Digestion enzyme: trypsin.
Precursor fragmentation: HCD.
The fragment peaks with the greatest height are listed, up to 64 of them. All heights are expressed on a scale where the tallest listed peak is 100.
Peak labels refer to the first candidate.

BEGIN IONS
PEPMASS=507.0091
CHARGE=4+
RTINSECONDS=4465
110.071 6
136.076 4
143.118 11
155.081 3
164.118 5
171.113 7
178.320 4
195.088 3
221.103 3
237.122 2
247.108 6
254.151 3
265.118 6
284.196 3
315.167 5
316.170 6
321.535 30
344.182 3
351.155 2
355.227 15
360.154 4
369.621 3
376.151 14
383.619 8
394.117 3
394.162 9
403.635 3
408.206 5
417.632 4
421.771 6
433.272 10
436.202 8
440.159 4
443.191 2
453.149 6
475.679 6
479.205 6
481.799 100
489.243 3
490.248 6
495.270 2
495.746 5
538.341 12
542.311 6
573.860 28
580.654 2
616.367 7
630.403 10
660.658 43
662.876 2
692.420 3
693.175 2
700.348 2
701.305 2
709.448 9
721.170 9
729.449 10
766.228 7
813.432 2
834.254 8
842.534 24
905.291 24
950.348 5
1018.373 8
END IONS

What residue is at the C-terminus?
Arginine (R)

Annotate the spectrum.
y9++ = 481.799, y9+++ = 321.535, y11++ = 573.860, y6++ = 355.227, y10++ = 538.341, y12++ = 630.403, y8++ = 433.272, y6+ = 709.448, b5++ = 383.619, b5+ = 766.228, Imm-H = 110.071, b7++ = 475.679, int(C[+125.0477]HI) = 479.205, y14+++ = 542.311, b7+ = 950.348, b6++ = 440.159, int(PG) = 155.081, y6-NH3+ = 692.420, int(PGV) = 254.151, y15+++ = 580.654

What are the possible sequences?
1. C[+125.0477]GDC[+125.0477]HIALPGVPALRPR [high, 99%]